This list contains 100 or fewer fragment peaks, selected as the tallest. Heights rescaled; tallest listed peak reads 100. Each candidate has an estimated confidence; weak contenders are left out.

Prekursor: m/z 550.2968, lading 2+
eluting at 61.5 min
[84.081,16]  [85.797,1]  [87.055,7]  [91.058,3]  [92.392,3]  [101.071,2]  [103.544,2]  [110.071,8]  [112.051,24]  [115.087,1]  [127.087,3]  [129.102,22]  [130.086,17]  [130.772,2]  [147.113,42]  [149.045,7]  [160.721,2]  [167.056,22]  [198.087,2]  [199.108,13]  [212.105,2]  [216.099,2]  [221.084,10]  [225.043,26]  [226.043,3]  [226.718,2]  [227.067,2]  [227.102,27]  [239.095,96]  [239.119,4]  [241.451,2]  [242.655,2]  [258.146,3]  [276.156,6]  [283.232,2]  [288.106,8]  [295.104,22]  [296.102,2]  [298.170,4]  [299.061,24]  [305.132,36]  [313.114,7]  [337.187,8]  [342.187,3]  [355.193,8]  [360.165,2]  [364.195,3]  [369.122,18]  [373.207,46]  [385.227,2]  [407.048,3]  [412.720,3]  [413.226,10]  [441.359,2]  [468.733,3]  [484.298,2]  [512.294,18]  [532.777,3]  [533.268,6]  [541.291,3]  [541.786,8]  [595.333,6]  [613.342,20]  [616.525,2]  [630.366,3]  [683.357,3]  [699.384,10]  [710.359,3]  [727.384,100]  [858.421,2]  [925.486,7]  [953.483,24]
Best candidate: [Carbamidomethyl]-RQAVTNPEK
Confidence: 40%
Close rivals: other - 60%
Precursor neutral mass: 1098.579 Da
Peak identities: 727.384 (b6), 373.207 (y3), 147.113 (y1), 227.102 (int(PE)), 953.483 (b8), 129.102 (y1-H2O), 613.342 (b5), 512.294 (b4), 130.086 (y1-NH3), 84.081 (imm(K-NH3)), 199.108 (int(PE-CO)), 413.226 (b3), 699.384 (a6), 355.193 (y3-H2O), 541.786 (parent-NH3²⁺), 87.055 (imm(N)), 925.486 (a8), 595.333 (b5-H2O), 276.156 (y2), 298.170 (b5-H2O²⁺), 412.720 (b7²⁺), 541.291 (parent-H2O²⁺), 342.187 (b2), 258.146 (y2-H2O), 364.195 (b6²⁺), 710.359 (b6-NH3), 468.733 (b8-NH3²⁺), 198.087 (int(TN-H2O)), 101.071 (imm(Q)), 216.099 (int(TN)), 484.298 (a4), 385.227 (a3)

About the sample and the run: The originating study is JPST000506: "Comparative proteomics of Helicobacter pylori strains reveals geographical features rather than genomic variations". The sample: organism: Helicobacter pylori. Proteins were proteolysed with trypsin.